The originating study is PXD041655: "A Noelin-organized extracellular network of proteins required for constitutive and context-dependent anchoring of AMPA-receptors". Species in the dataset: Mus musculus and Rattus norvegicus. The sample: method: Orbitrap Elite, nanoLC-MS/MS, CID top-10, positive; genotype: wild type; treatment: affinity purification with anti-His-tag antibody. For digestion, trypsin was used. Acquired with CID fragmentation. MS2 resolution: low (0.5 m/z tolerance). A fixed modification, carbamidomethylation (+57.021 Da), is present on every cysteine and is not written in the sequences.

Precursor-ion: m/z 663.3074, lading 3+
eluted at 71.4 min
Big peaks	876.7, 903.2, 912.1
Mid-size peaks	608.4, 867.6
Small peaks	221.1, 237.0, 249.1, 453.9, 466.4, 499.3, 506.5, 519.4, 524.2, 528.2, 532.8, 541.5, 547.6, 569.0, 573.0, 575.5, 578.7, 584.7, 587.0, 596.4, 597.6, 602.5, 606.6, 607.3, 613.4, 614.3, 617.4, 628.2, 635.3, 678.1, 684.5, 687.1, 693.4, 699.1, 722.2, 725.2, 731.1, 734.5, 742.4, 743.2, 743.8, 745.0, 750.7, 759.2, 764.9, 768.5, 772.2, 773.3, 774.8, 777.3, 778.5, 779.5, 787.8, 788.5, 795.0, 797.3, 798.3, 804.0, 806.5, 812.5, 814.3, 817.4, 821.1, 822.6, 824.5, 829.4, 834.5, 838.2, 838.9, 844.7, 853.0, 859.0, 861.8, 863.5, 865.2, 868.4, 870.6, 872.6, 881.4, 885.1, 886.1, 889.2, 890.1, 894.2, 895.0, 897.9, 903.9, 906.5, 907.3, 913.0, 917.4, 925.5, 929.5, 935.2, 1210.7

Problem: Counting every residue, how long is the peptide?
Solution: 17 residues in total.

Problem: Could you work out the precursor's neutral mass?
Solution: Neutral mass: 1986.900 Da; formula: (m/z − 1.00728) × 3.

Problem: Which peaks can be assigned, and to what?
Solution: 237.0 -> y2 +AF | 528.2 -> y4 +YQ | 778.5 -> y6 +LH | 906.5 -> y7 +Q | 870.6 -> y15^2+ | 249.1 -> b2 +TF | 834.5 -> b8 | 1210.7 -> b11 +TFQ | 731.1 -> b13^2+ +LH | 876.7 -> b15^2+ +YQ | 912.1 -> b16^2+ +A | 867.6 -> b15-H2O^2+ | 903.2 -> b16-H2O^2+ | 221.1 -> a2 | 722.2 -> b13-H2O^2+ or b13-NH3^2+ | 861.8 -> y15-H2O^2+ or y15-NH3^2+

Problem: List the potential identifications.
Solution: TFQDDGLGTFQLHYQAF
Probability: 0.99

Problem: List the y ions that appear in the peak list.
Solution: y2, y4, y6, y7 and y15.

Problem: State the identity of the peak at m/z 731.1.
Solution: The peak at m/z 731.1 is the ion b13^2+, which here means the first 13 residues (TFQDDGLGTFQLH), charge 2+.

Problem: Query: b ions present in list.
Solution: b2, b8, b11, b13, b15 and b16.

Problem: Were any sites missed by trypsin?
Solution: None were missed.